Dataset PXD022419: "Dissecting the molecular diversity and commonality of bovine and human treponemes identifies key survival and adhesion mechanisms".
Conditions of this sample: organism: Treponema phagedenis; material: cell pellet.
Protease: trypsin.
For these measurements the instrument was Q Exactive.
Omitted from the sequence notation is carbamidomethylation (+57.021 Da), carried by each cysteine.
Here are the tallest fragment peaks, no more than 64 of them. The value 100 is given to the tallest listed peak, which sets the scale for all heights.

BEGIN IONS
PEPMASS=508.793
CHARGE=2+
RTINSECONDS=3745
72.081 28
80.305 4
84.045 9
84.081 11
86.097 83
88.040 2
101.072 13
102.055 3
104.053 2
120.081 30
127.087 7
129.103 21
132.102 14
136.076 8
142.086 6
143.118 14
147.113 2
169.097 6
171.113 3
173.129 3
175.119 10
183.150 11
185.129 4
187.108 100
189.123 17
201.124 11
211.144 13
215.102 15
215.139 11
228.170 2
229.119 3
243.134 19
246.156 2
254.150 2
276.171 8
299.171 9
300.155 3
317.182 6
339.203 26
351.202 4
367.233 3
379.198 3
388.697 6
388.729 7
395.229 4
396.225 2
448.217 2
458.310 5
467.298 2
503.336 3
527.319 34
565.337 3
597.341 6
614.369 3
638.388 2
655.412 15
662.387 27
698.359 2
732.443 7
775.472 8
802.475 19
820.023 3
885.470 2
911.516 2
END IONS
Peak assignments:
y1 +L: 132.10
y2 +G: 189.12
y3 +Q: 317.18
y5 +PL: 527.32
y6 +K: 655.41
y7 +F: 802.48
b2 +DV: 215.10
y2-H2O: 171.11
y3-H2O: 299.17
y3-NH3: 300.16
y6-NH3: 638.39
a1: 88.04
a2: 187.11
int(PL-CO): 183.15
int(PL): 211.14
int(FK): 276.17
int(PLQ): 339.20
int(PLQG): 396.23
int(KPLQ): 467.30
immonium V: 72.08
immonium Q-NH3: 84.05
immonium K-NH3: 84.08
immonium L/I: 86.10
immonium Q: 101.07
immonium F: 120.08
Candidate: DVFKPLQGL
Est. probability: 99%
Modifications: none
Chemical formula: C48H77N11O13
Bond coverage: 6 of 8
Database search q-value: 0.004
Measured neutral mass: 1015.571 Da
Order taken from the database: D1-V2, P5-L6